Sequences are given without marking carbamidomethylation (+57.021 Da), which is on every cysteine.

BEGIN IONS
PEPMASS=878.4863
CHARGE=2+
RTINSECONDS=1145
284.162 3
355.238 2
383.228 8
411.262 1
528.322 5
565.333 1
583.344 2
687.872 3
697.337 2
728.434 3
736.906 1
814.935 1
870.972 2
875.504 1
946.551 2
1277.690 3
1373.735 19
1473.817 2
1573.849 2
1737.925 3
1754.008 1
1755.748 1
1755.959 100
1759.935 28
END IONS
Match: PSVVPGCIAFSLPQRK
How sure: fairly high
Mods: only the fixed ones
Formula: C79H130N22O21S
Theoretical neutral mass: 1754.9502 Da
Explained intensity: 73%
Cleavages seen: 7 of 15
Measured neutral mass: 1754.958 Da
Cleavage: one end was not made by the enzyme
Order not fixed by the main ion series: P1-V3, P5-C7, S11-L12, P13-K16
Peaks accounted for:
1755.959 prec
1373.735 y12
383.228 b4
528.322 y4
284.162 b3
728.434 y6
697.337 b7
946.551 y8
736.906 y13(2+)
875.504 y7

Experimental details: Material from Mus musculus was analysed. Sample conditions: extract: BONCAT-labelled protein enrichment (DBCO beads). Protein cleavage by trypsin. Measured on timsTOF Pro.